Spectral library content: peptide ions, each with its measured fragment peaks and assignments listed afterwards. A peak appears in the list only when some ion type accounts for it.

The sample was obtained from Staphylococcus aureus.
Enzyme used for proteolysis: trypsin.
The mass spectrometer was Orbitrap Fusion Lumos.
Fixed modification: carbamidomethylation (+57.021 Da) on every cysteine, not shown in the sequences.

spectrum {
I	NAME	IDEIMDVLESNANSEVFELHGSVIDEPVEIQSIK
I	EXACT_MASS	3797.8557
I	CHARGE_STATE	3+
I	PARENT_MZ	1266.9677
# MZ;I;assignment
2965.430;298;b27-H2O
1763.929;138;y16
1650.874;415;y15
1513.806;577;y14
1492.269;137;y27^2+
1456.783;116;y13
1435.696;134;y26^2+
1371.192;196;y25^2+
1369.742;145;y12
1270.672;361;y11
1157.605;250;y10
1042.573;291;y9
913.532;609;y8
816.382;170;b7
717.310;171;b6
588.375;208;y5
489.203;169;DEIM internal
475.287;113;y4
471.246;181;b4
360.160;99;IMD internal
358.161;999;b3
347.230;173;y3
346.141;99;MDV internal
326.171;111;EPV internal
245.076;158;DE internal
243.133;106;EI internal
229.118;342;b2
215.139;106;EI-CO internal
197.127;103;PV internal
}
Posterior probability: 0.85
Alternative assignments: IDEIMNVLESNANSEVFELHGSVIDEPVEIQSIK isolated at M+1	0.05

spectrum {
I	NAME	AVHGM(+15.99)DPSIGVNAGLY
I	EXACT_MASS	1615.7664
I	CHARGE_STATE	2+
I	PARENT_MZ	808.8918
# MZ;I;assignment
1322.614;284;b14
1194.550;233;b12
1080.498;514;b11
981.449;999;b10
924.435;314;b9
906.417;250;b9-H2O
811.348;302;b8
627.255;624;b6
491.227;222;b10^2+
482.213;168;b10-H2O^2+
295.165;205;y2
243.109;141;NAG internal
186.086;221;NA internal
182.082;181;y1
136.076;110;Y immonium
}
Posterior probability: 0.98